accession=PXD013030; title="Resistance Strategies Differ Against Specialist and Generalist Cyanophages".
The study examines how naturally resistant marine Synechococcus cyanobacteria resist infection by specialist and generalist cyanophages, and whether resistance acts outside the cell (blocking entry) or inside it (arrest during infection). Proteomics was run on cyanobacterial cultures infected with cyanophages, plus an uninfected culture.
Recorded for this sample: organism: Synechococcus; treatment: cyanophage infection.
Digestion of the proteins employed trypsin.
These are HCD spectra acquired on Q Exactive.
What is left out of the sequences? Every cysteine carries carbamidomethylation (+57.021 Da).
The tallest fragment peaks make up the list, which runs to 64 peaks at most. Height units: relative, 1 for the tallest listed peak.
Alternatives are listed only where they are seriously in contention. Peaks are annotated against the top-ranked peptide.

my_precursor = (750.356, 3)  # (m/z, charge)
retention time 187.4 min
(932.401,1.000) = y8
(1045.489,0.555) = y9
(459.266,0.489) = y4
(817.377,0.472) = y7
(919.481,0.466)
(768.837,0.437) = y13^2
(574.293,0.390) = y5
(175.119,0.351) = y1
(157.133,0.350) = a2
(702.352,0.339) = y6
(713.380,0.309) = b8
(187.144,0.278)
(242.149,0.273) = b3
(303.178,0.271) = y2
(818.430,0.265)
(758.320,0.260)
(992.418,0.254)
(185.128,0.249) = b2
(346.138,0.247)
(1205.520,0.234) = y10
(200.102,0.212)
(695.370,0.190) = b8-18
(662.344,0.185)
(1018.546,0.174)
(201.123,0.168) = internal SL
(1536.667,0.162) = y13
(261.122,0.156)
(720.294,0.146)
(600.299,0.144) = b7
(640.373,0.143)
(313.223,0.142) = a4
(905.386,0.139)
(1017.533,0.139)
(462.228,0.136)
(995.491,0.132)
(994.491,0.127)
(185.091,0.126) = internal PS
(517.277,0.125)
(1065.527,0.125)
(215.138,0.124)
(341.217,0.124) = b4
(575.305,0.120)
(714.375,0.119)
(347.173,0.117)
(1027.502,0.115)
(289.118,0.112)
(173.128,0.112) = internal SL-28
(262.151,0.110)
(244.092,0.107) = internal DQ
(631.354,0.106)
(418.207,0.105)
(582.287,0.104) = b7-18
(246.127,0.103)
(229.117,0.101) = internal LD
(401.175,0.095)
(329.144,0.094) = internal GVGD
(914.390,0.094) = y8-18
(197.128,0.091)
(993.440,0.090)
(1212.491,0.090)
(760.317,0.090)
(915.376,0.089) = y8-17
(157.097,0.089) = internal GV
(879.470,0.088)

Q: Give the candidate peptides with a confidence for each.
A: AIGVGDSLPSFCLDDQDGVQR, very high

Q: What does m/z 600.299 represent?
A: Ion: b7. m/z: 600.299. Corresponds to the first 7 residues (AIGVGDS), charge 1+.